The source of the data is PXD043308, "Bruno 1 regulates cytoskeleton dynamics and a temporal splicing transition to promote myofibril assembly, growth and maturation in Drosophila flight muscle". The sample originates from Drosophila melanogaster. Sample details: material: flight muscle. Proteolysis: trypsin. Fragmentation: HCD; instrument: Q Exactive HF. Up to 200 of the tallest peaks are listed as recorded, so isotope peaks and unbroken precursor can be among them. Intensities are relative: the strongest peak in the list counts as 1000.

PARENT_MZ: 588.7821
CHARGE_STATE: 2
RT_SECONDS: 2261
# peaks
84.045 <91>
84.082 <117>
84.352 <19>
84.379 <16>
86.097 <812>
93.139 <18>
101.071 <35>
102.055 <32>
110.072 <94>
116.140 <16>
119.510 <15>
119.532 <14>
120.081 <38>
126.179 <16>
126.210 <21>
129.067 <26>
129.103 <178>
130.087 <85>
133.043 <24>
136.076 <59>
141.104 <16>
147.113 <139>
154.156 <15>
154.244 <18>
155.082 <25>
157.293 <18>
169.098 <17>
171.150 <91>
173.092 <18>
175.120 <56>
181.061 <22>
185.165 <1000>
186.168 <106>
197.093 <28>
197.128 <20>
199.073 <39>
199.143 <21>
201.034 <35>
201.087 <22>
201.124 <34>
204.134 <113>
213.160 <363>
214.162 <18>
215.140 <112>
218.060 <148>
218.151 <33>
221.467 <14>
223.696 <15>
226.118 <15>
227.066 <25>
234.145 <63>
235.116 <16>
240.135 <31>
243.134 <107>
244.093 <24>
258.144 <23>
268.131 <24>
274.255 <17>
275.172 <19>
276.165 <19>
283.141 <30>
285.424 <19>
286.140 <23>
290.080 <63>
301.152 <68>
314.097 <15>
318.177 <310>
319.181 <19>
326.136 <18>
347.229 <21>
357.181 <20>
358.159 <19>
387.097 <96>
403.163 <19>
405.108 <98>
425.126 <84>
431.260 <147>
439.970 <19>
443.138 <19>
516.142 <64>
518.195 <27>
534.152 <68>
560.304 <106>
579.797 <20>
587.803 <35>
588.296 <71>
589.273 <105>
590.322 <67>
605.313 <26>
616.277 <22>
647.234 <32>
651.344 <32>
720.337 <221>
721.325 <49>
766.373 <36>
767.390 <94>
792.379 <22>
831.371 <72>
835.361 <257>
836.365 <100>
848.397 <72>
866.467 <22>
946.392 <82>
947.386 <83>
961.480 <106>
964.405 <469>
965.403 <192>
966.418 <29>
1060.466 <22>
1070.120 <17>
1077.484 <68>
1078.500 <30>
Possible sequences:
* VLEDC[Carbamidomethyl]EINGK	0.99
Modifications: carbamidomethylation on C5
Molecular formula: C48H81N13O19S
Monoisotopic mass: 1175.5492 Da
Precursor error: +0.3 ppm
Bonds covered: 9 of 9
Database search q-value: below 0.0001
Protein: Cytochrome P450 4d1 (Cyp4d1, P33269)
Species: Drosophila melanogaster
Fragment ions:
- 84.05: immonium E-H2O
- 84.08: immonium K-NH3
- 86.10: immonium L/I
- 102.06: immonium E
- 129.10: y_1-H2O
- 130.09: y_1-NH3
- 133.04: immonium C(cam)
- 147.11: y_1
- 185.17: a_2
- 186.17: a_2 13C
- 204.13: y_2
- 213.16: b_2
- 214.16: b_2 13C
- 215.14: internal LE-CO
- 243.13: internal LE
- 290.08: internal C[Carbamidomethyl]E
- 301.15: y_3-NH3
- 318.18: y_3
- 319.18: y_3 13C
- 358.16: internal LED
- 387.10: internal EDC[Carbamidomethyl]-H2O
- 403.16: internal C[Carbamidomethyl]EI
- 405.11: internal EDC[Carbamidomethyl]
- 431.26: y_4
- 518.20: internal LEDC[Carbamidomethyl]
- 534.15: internal EDC[Carbamidomethyl]E
- 560.30: y_5
- 720.34: y_6
- 835.36: y_7
- 836.37: y_7 13C
- 946.39: y_8-H2O
- 947.39: y_8-NH3
- 964.41: y_8
- 965.40: y_8 13C
- 1060.47: y_9-NH3
- 1077.48: y_9
Probably co-isolated: GC[Carbamidomethyl]LQDEELSK, 2+, precursor 589.77. Ions: b_2 218.06, y_2 234.15, y_3 347.23, y_5 605.31, y_7 848.40, y_8 961.48